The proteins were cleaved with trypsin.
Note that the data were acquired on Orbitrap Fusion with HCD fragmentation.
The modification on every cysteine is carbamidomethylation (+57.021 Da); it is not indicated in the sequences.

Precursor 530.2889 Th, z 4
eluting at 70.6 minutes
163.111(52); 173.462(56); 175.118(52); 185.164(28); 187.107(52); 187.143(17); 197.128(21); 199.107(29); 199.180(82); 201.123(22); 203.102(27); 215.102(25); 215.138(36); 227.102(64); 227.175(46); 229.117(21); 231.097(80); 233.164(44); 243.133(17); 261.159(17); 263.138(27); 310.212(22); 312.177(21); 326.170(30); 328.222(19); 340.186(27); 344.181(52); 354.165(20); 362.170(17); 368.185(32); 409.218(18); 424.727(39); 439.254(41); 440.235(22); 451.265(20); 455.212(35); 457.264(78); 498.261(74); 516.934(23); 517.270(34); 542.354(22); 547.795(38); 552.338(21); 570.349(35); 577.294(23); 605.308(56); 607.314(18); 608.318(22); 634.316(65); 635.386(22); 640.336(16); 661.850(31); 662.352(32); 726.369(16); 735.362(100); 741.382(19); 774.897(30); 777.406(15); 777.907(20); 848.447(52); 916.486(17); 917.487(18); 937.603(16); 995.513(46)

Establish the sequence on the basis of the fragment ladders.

The precursor ion at m/z 530.2889 carries charge 4+, so its neutral mass is 2117.126 Da.

The y series is read from the C-terminus and starts from water plus a proton (19.018):
y1 175.118: +156.100 = R
y2 312.177: +137.059 = H
y3 440.235: +128.058 = Q
y4 577.294: +137.059 = H
y5 634.316: +57.022 = G
y6 735.362: +101.046 = T
y7 848.447: +113.085 = L/I
y8 995.513: +147.066 = F
Difference between MH+ and the last y ion: 1122.62 = a gap, not read here

b series, N-terminal residue first, counted from a proton (1.007):
b2 227.175: +226.168 = maybe L/I + L/I
b3 328.222: +101.047 = T
b4 457.264: +129.042 = E
b5 570.349: +113.085 = L/I

b 570.349 plus y 995.513 differs from the neutral mass plus two protons by 553.28 = a gap, not read here

Result: <226.168>TEL<553.28>FLTGHQHR, incomplete where a mass is shown. Any L could be I.

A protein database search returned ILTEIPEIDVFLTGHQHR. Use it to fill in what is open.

226.168 = IL (calculated 226.168)
553.28 = PEIDV (calculated 553.275)
The whole peptide comes to 2117.127 Da, against 2117.126 measured.

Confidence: 0.99
Ions assigned:
- y6, 735.36
- a2, 199.18
- int(TE), 231.10
- b4, 457.26
- y8++, 498.26
- y5, 634.32
- int(PE), 227.10
- y10++, 605.31
- int(DV-CO), 187.11
- int(LTE), 344.18
- y7, 848.45
- y1, 175.12
- b2, 227.18
- y8, 995.51
- int(FL-CO), 233.16
- b4-H2O, 439.25
- y7++, 424.73
- y9++, 547.80
- int(LT), 215.14
- int(PEID), 455.21
- b5, 570.35
- y13+++ iso1, 517.27
- y6++, 368.19
- y11++ iso1, 662.35
- y11++, 661.85
- y13++, 774.90
- int(LTE-H2O), 326.17
- int(PE-CO), 199.11
- int(TE-CO), 203.10
- int(EIP), 340.19
- int(DV), 215.10
- y13+++, 516.93
- y4, 577.29
- int(ID-CO), 201.12
- y3, 440.24
- a5, 542.35
- b3-H2O, 310.21
- b5-H2O, 552.34
- int(ID), 229.12
- y2, 312.18
- int(LT-H2O), 197.13
- b3, 328.22
- int(LTGH), 409.22
- int(FL), 261.16
- int(LT-CO), 187.14
- int(DVF), 362.17
- int(EI), 243.13
- y12++, 726.37